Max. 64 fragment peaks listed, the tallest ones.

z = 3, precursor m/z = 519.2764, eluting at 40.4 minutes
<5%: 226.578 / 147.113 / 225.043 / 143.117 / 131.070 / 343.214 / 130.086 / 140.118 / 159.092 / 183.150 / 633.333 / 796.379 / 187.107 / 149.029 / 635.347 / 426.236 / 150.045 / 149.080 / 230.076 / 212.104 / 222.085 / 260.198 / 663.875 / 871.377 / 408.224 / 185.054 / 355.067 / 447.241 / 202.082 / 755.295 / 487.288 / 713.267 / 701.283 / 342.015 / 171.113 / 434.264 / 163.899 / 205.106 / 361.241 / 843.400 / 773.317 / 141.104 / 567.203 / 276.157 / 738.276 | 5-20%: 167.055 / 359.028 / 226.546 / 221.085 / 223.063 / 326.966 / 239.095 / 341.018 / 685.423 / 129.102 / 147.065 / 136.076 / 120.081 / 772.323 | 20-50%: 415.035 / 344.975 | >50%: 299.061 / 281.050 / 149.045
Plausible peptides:
1) NDAERDAVPNLTLK (90%)
Mods: none
Chemical formula: C65H110N20O24
Calculated mass: 1554.8002 Da
Mass error: +4.6 ppm
Matched intensity: 9%
Bonds covered: 7 of 13
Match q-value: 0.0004
Precursor neutral mass: 1554.807 Da
Order not fixed by the main ion series: N1-D2, A3-D6, P9-L11
Peaks accounted for: 685.423 -> y6, 129.102 -> y1-H2O, 772.323 -> b7, 147.113 -> y1, 343.214 -> y6^2, 130.086 -> y1-NH3, 230.076 -> b2, 260.198 -> y2, 663.875 -> y12^2, 871.377 -> b8, 202.082 -> a2, 755.295 -> b7-NH3, 701.283 -> b6, 361.241 -> y3

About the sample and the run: The sample comes from Arabidopsis thaliana. Proteolysis was carried out with trypsin. The measurements used Orbitrap Exploris 480 as the mass spectrometer and HCD for fragmentation.